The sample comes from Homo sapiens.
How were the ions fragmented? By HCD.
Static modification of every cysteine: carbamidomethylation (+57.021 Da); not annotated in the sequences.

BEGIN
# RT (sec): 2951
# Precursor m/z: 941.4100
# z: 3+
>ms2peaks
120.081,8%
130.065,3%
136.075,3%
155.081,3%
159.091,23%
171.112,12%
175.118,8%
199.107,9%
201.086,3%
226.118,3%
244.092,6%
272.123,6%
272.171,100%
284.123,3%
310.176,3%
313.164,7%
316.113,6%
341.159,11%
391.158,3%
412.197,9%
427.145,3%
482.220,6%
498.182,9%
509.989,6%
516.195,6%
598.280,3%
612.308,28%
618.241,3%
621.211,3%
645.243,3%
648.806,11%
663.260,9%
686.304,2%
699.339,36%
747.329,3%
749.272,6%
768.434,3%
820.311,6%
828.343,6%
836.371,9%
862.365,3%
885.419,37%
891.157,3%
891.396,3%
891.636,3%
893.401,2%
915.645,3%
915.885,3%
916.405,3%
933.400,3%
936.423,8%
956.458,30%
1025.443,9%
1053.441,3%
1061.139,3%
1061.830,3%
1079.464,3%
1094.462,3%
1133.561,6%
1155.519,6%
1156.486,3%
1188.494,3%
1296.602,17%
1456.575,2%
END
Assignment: EDAEAFFQDQSEEPGWAWSPQDPR
Chance of being right: 0.90
Other candidates: none
Elemental formula: C125H168N32O44
Calculated mass: 2821.1892 Da
Precursor error: +6.7 ppm
Explained intensity: 71%
Cleavages seen: 10 of 23
Source protein: LBH domain-containing protein 1 (LBHD1, Q9BQE6)
Location: 117-140
Protein's organism: Homo sapiens
Peak annotations: immonium F at 120.081; internal PG at 155.081; immonium W at 159.091; y1 at 175.118; internal AE at 201.086; internal PQ at 226.118; internal QD at 244.092; internal AEA at 272.123; y2 at 272.171; internal EPG at 284.123; b3 at 316.113; internal PGW at 341.159; internal FQD at 391.158; internal PGWA at 412.197; b4-18 at 427.145; b5-18 at 498.182; b5 at 516.195; internal PGWAW at 598.280; y5 at 612.308; b6-18 at 645.243; y11^2+ at 648.806; b6 at 663.260; y6 at 699.339; y21^3+ at 836.371; y7 at 885.419; y8 at 956.458; y11 at 1296.602